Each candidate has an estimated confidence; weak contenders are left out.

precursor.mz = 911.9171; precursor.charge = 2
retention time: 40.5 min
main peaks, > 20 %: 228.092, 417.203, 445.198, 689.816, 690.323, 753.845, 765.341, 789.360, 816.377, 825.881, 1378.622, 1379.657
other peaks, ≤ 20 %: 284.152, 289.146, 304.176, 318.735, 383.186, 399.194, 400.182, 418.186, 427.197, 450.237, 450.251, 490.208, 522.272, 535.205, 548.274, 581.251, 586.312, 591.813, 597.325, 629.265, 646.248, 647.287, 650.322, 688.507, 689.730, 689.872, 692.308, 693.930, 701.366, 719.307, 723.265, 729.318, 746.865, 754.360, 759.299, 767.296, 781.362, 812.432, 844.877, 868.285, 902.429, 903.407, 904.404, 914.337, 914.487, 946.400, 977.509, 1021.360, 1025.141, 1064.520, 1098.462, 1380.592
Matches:
- SSAAQPGC(cam)SVLDEAFQR, firm, 99%
Elemental formula: C75H119N23O28S | Error: -6.5 ppm | Precursor neutral mass: 1821.820 Da | Termini: one end was not made by the enzyme | Order not fixed by the main ion series: S1-A3, P6-C8, S9-L11, E13-A14, F15-R17
Labelled peaks: 228.09 [b3-H2O] | 417.20 [a5] | 445.20 [b5] | 450.24 [y3] | 650.32 [y5] | 689.82 [y12 2+] | 690.32 [y12 2+ isotope] | 753.85 [y13 2+] | 759.30 [b8] | 765.34 [y6] | 789.36 [y14 2+] | 816.38 [y15-NH3 2+] | 903.41 [prec-NH3 2+] | 1064.52 [y9] | 1378.62 [y12]

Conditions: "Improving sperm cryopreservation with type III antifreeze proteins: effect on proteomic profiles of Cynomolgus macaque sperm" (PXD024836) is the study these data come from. The sample: organism: Macaca fascicularis; material: sperm. Digestion protease: trypsin. For these measurements the instrument was timsTOF Pro.